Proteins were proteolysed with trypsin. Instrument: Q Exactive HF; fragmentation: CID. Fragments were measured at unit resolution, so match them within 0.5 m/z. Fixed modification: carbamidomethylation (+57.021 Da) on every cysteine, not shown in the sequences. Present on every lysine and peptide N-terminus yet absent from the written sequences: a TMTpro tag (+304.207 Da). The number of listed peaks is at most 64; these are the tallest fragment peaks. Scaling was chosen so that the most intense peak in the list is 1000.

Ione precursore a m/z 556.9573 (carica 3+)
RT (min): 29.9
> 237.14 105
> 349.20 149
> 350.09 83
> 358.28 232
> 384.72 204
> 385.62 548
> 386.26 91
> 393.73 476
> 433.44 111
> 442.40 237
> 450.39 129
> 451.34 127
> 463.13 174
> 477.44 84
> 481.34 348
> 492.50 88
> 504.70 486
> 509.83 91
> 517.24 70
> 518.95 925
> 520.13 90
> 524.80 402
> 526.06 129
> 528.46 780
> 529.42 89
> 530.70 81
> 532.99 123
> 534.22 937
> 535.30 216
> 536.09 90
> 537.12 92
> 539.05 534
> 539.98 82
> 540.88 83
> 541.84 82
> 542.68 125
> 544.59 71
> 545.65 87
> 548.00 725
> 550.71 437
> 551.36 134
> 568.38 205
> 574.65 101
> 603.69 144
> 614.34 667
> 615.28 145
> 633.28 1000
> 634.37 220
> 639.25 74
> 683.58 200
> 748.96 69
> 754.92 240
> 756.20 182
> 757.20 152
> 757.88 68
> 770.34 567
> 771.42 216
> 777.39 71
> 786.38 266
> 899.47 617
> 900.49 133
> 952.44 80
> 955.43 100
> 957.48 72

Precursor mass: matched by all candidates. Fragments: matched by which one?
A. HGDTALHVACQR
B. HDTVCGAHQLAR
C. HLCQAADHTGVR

A
Tally of matched b and y ions: 18 for A, 3 for B and 6 for C.

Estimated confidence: 0.99
Annotated peaks: b4++ at 358.28 | y6++ at 385.62 | b5++ at 393.73 | y7++ or b1 at 442.40 | b6++ at 450.39 | y3 at 463.13 | b7-H2O++ at 509.83 | y4-NH3 at 517.24 | b7++ at 518.95 | y9++ at 528.46 | y4 at 534.22 | y4 isotope at 535.30 | b8++ at 568.38 | b3 or y11++ at 614.34 | y5 at 633.28 | y5 isotope at 634.37 | y6 at 770.34 | y6 isotope at 771.42 | b5 at 786.38 | b6 at 899.47 | b6 isotope at 900.49